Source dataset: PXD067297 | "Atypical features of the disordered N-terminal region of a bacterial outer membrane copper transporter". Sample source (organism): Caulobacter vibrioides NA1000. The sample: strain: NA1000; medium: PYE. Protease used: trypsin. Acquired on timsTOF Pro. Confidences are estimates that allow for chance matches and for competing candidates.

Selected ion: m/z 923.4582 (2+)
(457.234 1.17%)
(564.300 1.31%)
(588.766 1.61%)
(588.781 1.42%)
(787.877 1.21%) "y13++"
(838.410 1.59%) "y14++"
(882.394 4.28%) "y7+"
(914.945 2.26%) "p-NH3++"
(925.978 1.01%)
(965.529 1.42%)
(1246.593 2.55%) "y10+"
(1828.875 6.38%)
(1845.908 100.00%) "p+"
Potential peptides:
- GITINTAH(cam)VEYETANR	0.35